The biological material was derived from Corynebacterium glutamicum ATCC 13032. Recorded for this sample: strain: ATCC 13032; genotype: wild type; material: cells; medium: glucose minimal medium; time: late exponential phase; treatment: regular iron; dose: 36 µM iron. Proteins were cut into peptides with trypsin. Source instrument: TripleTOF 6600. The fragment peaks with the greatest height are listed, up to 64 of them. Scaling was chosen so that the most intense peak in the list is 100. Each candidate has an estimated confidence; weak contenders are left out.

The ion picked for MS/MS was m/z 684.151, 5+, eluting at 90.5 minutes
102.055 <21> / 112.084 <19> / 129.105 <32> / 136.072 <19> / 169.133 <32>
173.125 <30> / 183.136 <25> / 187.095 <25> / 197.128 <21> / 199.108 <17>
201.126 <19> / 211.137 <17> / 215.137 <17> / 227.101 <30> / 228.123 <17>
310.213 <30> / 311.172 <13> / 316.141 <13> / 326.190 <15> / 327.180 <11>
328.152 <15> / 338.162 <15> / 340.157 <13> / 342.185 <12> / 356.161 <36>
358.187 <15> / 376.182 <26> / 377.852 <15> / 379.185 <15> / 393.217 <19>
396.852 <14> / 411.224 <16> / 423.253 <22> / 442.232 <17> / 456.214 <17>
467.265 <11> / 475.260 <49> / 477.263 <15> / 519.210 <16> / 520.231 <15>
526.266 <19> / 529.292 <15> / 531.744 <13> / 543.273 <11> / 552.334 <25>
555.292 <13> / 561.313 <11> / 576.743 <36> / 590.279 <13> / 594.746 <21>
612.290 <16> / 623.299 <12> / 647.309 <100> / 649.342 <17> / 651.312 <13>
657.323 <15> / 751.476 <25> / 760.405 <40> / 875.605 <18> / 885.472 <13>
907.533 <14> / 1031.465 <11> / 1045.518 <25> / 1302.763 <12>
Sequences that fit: {"AKPVLLEPIMSVEITTPEEYMGEVIGDVNSR": "tentative, 60%"}
Neutral mass: 3415.719 Da
Peak assignments: 102.06: Imm-E | 310.21: internal PVL | 328.15: internal TPE | 342.19: internal PIM | 358.19: y3-H2O | 475.26: y4 | 519.21: internal PEEY | 552.33: internal PVLLE | 590.28: y5 | 647.31: y6 | 657.32: internal PIMSVE | 751.48: b7 | 760.41: y7 | 1045.52: y10